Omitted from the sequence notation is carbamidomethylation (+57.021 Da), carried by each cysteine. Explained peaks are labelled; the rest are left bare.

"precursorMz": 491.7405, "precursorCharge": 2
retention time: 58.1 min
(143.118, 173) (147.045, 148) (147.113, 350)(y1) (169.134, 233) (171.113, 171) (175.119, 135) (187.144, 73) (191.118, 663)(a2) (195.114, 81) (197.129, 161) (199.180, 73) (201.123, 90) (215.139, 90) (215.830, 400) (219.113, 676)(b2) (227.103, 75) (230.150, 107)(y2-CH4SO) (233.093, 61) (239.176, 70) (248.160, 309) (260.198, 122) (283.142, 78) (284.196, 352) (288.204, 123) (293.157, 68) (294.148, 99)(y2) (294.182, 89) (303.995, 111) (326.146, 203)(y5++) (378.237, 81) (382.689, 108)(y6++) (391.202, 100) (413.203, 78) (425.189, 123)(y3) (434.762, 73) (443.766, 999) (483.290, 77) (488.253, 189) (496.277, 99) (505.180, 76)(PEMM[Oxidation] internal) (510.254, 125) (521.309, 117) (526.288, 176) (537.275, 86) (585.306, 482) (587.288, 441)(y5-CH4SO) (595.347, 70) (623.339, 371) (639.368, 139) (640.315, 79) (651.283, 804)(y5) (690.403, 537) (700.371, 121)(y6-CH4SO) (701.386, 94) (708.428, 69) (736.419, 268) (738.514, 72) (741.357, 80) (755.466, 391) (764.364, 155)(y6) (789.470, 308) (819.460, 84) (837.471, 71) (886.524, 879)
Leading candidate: AFLPEMM[Oxidation]K
Probability: 0.85
Competing matches: AFLPEM[Oxidation]MK - 0.15
Too few site-determining ions to place the modification firmly.
Modifications: oxidation on M7
Mass error: +0.1 ppm
Explained intensity: 29%
Bond coverage: 5 of 7
Protein match: Estradiol 17-beta-dehydrogenase 11 (HSD17B11, Q2KIS5)
Location: 170-177

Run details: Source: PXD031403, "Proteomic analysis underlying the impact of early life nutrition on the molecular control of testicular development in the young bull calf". In terms of species, the sample is from Bos taurus. Experimental condition: material: testes parenchyma. Peptides were produced with trypsin as the protease. Acquisition details: instrument Q Exactive, fragmentation HCD.